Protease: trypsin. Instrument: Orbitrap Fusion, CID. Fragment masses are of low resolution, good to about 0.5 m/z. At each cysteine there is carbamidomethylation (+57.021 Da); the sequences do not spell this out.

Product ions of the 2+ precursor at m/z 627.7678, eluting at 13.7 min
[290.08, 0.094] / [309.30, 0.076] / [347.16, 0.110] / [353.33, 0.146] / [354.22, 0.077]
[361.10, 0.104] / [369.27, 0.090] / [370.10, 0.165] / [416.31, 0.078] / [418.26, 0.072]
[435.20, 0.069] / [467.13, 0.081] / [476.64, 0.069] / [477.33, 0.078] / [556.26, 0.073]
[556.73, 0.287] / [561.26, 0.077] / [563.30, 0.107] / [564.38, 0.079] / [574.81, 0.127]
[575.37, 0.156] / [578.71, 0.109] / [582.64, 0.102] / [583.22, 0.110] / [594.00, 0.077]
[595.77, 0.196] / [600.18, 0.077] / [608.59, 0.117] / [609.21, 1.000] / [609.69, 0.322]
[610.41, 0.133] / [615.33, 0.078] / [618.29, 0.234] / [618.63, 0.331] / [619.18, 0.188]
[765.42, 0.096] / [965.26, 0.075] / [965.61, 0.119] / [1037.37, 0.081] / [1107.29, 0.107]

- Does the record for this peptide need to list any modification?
  Yes, the peptide has oxidation on M3 and oxidation on M7.

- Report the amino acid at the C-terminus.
  K, lysine.

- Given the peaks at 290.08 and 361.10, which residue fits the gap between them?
  Gap: 71.02 | Match: alanine (A) | Residue mass: 71.04

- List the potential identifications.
  AAM[+15.9949]AEAM[+15.9949]EAEAK
Probability correct: 99%

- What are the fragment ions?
  347.16,y3
418.26,y4
765.42,y7
965.26,y9
556.73,y10²⁺
290.08,b3
361.10,b4
561.26,b6
1037.37,b10
583.22,y11-H2O²⁺
618.63,parent-H2O²⁺

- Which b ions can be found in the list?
  b3, b4, b6 and b10.

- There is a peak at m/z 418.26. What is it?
  m/z 418.26 is identified as y4, representing the last 4 residues (AEAK), charge 1+.

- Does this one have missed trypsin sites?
  Count: 0.